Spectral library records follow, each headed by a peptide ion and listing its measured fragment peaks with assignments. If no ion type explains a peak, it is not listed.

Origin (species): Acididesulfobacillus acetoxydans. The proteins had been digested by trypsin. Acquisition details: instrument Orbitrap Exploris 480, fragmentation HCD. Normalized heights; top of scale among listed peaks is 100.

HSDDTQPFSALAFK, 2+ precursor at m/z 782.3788
110.072|100 (Imm-H)
120.082|30 (Imm-F)
129.103|55 (y1-H2O)
130.087|19 (y1-NH3)
147.113|37 (y1)
197.106|8 (a2)
225.100|52 (b2)
294.183|37 (y2)
340.126|10 (b3)
365.221|26 (y3)
455.156|19 (b4)
464.696|12 (b8^2)
478.305|12 (y4)
499.208|14 (b9-H2O^2)
508.210|9 (b9^2)
516.287|10 (PFSAL internal)
534.728|29 (b10-H2O^2)
556.206|8 (b5)
636.375|10 (y6)
666.253|20 (b6-H2O)
684.263|51 (b6)
765.433|9 (y7-H2O)
773.376|30 (precursor-H2O^2)
773.879|56 (precursor-H2O^2 isotope)
880.493|58 (y8)
1086.461|22 (b10)
1109.594|12 (y10)
1110.597|12 (y10 isotope)
1224.609|10 (y11)
1270.570|12 (b12)
1339.640|17 (y12)
1426.689|22 (y13)
Confidence in the match: 0.99

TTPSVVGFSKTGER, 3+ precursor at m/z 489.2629
120.082|18 (Imm-F)
129.103|80 (VG-CO internal)
157.098|39 (VG internal)
159.077|9 (TG internal)
159.114|10 (SV-CO internal)
175.106|69 (a2)
185.093|39 (b2-H2O)
187.110|11 (SV internal)
203.104|50 (b2)
266.152|31 (PSV-H2O internal)
284.162|35 (PSV internal)
361.187|12 (y3)
383.232|9 (PSVV internal)
421.897|94 (y12^3)
441.229|34 (y8^2)
462.232|31 (y4)
540.300|33 (y10^2)
583.816|78 (y11^2)
587.320|23 (PSVVGF internal)
590.329|15 (y5)
632.342|65 (y12^2)
677.359|29 (y6)
824.430|17 (y7)
881.454|100 (y8)
980.517|43 (y9)
1166.630|14 (y11)
Confidence in the match: 0.99